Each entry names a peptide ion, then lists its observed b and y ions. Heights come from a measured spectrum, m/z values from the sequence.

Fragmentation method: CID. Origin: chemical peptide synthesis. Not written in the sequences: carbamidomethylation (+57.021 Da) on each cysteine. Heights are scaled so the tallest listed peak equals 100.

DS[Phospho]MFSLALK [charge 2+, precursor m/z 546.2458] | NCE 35
260.197 → 19 y2+
283.033 → 10 b2+
331.234 → 30 y3+
339.713 → 1 y6++
405.233 → 10 y7++
414.073 → 10 b3+
444.318 → 18 y4+
488.732 → 67 y8++
531.350 → 100 y5+
561.141 → 16 b4+
648.174 → 6 b5+
678.419 → 89 y6+
761.258 → 6 b6+
809.459 → 20 y7+
832.295 → 7 b7+
945.379 → 13 b8+

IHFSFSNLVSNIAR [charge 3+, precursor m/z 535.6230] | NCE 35
175.119 → 2 y1+
243.129 → 1 b4++
246.156 → 5 y2+
280.661 → 3 y5++
330.195 → 7 y6++
359.240 → 4 y3+
386.737 → 4 y7++
417.201 → 4 b7++
443.759 → 2 y8++
473.283 → 46 y4+
485.251 → 2 b4+
487.275 → 2 y9++
523.277 → 100 b9++
560.315 → 79 y5+
566.793 → 18 b10++
623.814 → 4 b11++
632.319 → 1 b5+
659.383 → 30 y6+
677.859 → 2 y12++
680.356 → 9 b12++
715.875 → 3 b13++
719.351 → 3 b6+
772.468 → 2 y7+
833.394 → 8 b7+
946.478 → 13 b8+

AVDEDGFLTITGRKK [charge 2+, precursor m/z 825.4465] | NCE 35
275.208 → 2 y2+
286.140 → 5 b3+
402.259 → 2 y7++
415.182 → 3 b4+
431.309 → 8 y3+
458.801 → 6 y8++
488.330 → 23 y4+
530.209 → 15 b5+
532.335 → 2 y9++
560.846 → 71 y10++
587.231 → 5 b6+
589.378 → 62 y5+
618.359 → 18 y11++
682.880 → 100 y12++
688.346 → 6 b13++
702.462 → 43 y6+
734.299 → 14 b7+
740.394 → 34 y13++
752.394 → 15 b14++
789.928 → 11 y14++
803.510 → 82 y7+
847.383 → 8 b8+
916.594 → 51 y8+
948.431 → 8 b9+
1061.515 → 2 b10+
1063.662 → 14 y9+
1120.684 → 89 y10+
1162.563 → 2 b11+
1219.584 → 3 b12+
1235.711 → 15 y11+
1364.753 → 3 y12+
1375.685 → 11 b13+
1479.780 → 8 y13+
1503.780 → 18 b14+

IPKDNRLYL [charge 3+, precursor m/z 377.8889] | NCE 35
132.102 → 2 y1+
295.165 → 1 y2+
362.709 → 4 b6++
419.251 → 2 b7++
461.261 → 2 y7++
500.782 → 13 b8++
509.788 → 100 y8++

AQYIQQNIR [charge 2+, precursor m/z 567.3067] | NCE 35
175.119 → 5 y1+
200.103 → 27 b2+
288.203 → 6 y2+
363.166 → 37 b3+
402.246 → 15 y3+
467.759 → 29 y7++
476.250 → 23 b4+
530.305 → 29 y4+
531.788 → 11 y8++
604.309 → 8 b5+
658.363 → 67 y5+
732.367 → 7 b6+
771.447 → 48 y6+
846.410 → 3 b7+
934.510 → 100 y7+
959.495 → 9 b8+

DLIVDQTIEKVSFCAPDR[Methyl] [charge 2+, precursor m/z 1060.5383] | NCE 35
342.202 → 7 b3+
401.214 → 11 y3+
441.271 → 6 b4+
472.251 → 13 y4+
556.298 → 3 b5+
632.282 → 18 y5+
668.340 → 9 y11++
671.367 → 2 b12++
684.356 → 7 b6+
718.864 → 3 y12++
779.350 → 34 y6+
782.893 → 15 y13++
785.404 → 12 b7+
824.916 → 3 b14++
840.406 → 26 y14++
860.435 → 1 b15++
866.383 → 100 y7+
889.941 → 28 y15++
898.488 → 9 b8+
965.451 → 66 y8+
966.475 → 59 b17++
1027.531 → 9 b9+
1093.546 → 46 y9+
1155.626 → 2 b10+
1222.589 → 45 y10+
1254.694 → 32 b11+
1335.673 → 17 y11+
1341.726 → 4 b12+
1436.720 → 13 y12+
1564.779 → 3 y13+
1648.825 → 2 b14+
1679.806 → 6 y14+
1719.862 → 2 b15+
1778.874 → 2 y15+
1931.942 → 2 b17+

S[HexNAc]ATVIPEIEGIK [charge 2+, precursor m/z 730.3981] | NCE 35
260.197 → 3 y2+
317.218 → 1 y3+
446.261 → 1 y4+
463.203 → 4 b3+
549.824 → 13 y10++
562.272 → 2 b4+
675.356 → 11 b5+
785.440 → 100 y7+
898.524 → 28 y8+
997.593 → 11 y9+
1098.641 → 4 y10+

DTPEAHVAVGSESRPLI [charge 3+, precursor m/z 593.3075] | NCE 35
217.082 → 9 b2+
245.186 → 2 y2+
342.239 → 29 y3+
401.227 → 7 y7++
411.193 → 9 b8++
429.738 → 21 y8++
443.177 → 2 b4+
479.272 → 14 y9++
489.238 → 40 b10++
498.340 → 19 y4+
532.754 → 16 b11++
564.325 → 5 y11++
585.372 → 33 y5+
597.275 → 19 b12++
632.854 → 5 y12++
640.791 → 21 b13++
668.373 → 3 y13++
714.414 → 26 y6+
718.842 → 100 b14++
732.894 → 3 y14++
750.342 → 3 b7+
767.368 → 5 b15++
781.420 → 79 y15++
801.446 → 21 y7+
821.379 → 21 b8+
823.910 → 74 b16++
858.468 → 34 y8+
920.447 → 28 b9+
957.536 → 5 y9+
977.469 → 9 b10+

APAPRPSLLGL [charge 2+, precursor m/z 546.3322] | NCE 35
169.097 → 10 b2+
189.123 → 23 y2+
240.134 → 16 b3+
302.207 → 15 y3+
395.732 → 9 b8++
415.292 → 2 y4+
426.769 → 4 y8++
452.274 → 100 b9++
462.287 → 11 y9++
480.785 → 82 b10++
493.288 → 22 b5+
502.324 → 8 y5+
510.814 → 64 y10++
599.376 → 16 y6+
677.373 → 5 b7+
755.477 → 2 y7+
790.457 → 68 b8+
852.530 → 80 y8+
903.541 → 96 b9+
923.567 → 32 y9+
960.562 → 22 b10+
1020.620 → 1 y10+

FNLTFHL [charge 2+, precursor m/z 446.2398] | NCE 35
262.119 → 79 b2+
269.161 → 6 y2+
315.684 → 2 y5++
372.706 → 3 y6++
375.203 → 27 b3+
380.692 → 9 b6++
416.229 → 35 y3+
476.250 → 5 b4+
517.277 → 66 y4+
630.361 → 100 y5+
744.404 → 11 y6+
760.378 → 3 b6+

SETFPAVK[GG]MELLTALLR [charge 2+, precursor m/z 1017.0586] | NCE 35
318.130 → 3 b3+
401.287 → 7 y3+
465.198 → 2 b4+
472.324 → 8 y4+
573.372 → 19 y5+
617.792 → 1 b10++
633.288 → 3 b6+
651.384 → 1 y10++
686.456 → 16 y6+
700.918 → 12 y11++
730.876 → 1 b12++
732.356 → 9 b7+
736.437 → 2 y12++
781.400 → 1 b13++
784.963 → 100 y13++
799.540 → 12 y7+
858.497 → 19 y14++
873.461 → 1 b15++
909.021 → 12 y15++
928.583 → 19 y8+
930.003 → 9 b16++
973.543 → 4 y16++
974.494 → 18 b8+
1059.623 → 39 y9+
1105.535 → 2 b9+
1234.577 → 4 b10+
1301.761 → 55 y10+
1347.661 → 6 b11+
1400.829 → 13 y11+
1460.745 → 7 b12+
1471.866 → 7 y12+
1561.793 → 3 b13+
1568.919 → 41 y13+
1632.830 → 3 b14+
1715.988 → 1 y14+
1745.914 → 2 b15+
1858.998 → 3 b16+

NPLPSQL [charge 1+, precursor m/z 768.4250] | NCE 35
260.160 → 3 y2+
325.187 → 10 b3+
347.193 → 2 y3+
422.240 → 1 b4+
444.245 → 100 y4+
509.272 → 3 b5+
557.329 → 33 y5+
637.330 → 13 b6+
654.382 → 16 y6+